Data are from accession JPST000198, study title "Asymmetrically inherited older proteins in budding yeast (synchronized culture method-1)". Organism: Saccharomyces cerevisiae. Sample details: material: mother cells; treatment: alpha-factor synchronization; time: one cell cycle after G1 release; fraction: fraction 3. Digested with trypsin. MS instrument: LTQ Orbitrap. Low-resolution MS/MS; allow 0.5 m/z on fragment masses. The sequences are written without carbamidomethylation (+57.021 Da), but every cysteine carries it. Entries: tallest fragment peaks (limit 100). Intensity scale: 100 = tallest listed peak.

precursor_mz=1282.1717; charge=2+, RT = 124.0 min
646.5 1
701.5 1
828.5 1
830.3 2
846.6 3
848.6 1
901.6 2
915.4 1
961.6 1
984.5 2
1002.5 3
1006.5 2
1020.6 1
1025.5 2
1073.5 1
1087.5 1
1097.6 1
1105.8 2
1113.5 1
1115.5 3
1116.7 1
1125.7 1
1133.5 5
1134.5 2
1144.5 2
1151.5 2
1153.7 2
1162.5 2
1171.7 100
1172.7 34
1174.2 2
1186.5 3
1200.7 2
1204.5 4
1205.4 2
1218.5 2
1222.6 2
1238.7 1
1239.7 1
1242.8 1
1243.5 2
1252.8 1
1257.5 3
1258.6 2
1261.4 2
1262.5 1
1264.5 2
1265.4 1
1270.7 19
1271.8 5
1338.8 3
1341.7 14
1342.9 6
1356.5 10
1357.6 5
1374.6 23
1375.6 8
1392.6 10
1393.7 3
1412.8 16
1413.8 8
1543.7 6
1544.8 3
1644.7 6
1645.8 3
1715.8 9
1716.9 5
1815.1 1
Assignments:
mz,ion
1171.7,y11
1172.7,y11 13C
1374.6,b14-H2O
1270.7,y12
1412.8,y14
1341.7,y13
1392.6,b14
1715.8,y17
1375.6,b14-H2O 13C
1413.8,y14 13C
1342.9,y13 13C
1543.7,y15
1644.7,y16
1271.8,y12 13C
1716.9,y17 13C
1133.5,b11-H2O
1204.5,b12-H2O
1393.7,b14 13C
1002.5,b10-H2O
1645.8,y16 13C
846.6,y8
1544.8,y15 13C
1151.5,b11
1222.6,b12
1205.4,b12-H2O 13C
1134.5,b11-H2O 13C
Likeliest peptide: LSSSLCTVATMAAVPLDSLSADILK - high, 90%
Theoretical neutral mass: 2562.3285 Da | Share of listed intensity explained: 79% | Cleavages seen: 8 of 24 | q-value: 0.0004 | Protein match: Pro-apoptotic serine protease NMA111 (NMA111, P53920) | Taxon: Saccharomyces cerevisiae | Order not fixed by the main ion series: L1-V8, P15-D17, S18-K25